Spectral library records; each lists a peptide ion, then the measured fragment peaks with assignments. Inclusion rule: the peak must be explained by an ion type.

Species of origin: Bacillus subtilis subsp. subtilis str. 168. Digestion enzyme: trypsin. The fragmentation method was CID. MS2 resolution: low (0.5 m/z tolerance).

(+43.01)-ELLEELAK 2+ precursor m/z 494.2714
173.13  23 (b1),
218.16  12 (y2),
286.05  47 (b2),
381.20  5 (b3-18),
399.18  33 (b3),
460.45  18 (y4),
485.18  55 (parent-18^2),
528.28  11 (b4),
589.33  100 (y5),
657.49  9 (b5),
702.52  69 (y6),
770.55  15 (b6),
815.59  77 (y7),
841.52  18 (b7)
Confidence: 85%

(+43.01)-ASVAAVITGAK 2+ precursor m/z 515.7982
275.21  34 (y3),
283.08  27 (b3-18),
301.12  31 (b3),
372.12  48 (b4),
376.18  43 (y4),
443.24  48 (b5),
458.74  5 (y10^2),
472.36  7 (y5-17),
489.34  50 (y5),
506.74  77 (parent-18^2),
542.31  34 (b6),
588.38  62 (y6),
638.40  8 (b7-17),
655.42  41 (b7),
659.43  86 (y7),
730.48  100 (y8),
756.52  41 (b8),
829.48  5 (y9),
884.55  31 (b10),
916.60  9 (y10)
Confidence: 90%

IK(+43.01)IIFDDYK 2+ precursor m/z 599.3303
268.22  7 (b2-17),
285.17  21 (b2),
310.22  14 (y2),
381.30  7 (b3-17),
398.34  16 (b3),
425.26  5 (y3),
511.42  7 (b4),
540.35  8 (y4),
541.53  3 (y4 M+1),
590.24  26 (parent-18^2),
641.41  3 (b5-17),
687.39  27 (y5),
800.46  49 (y6),
801.51  5 (y6 M+1),
888.63  9 (b7),
913.57  100 (y7),
914.64  6 (y7 M+1)
Confidence: 90%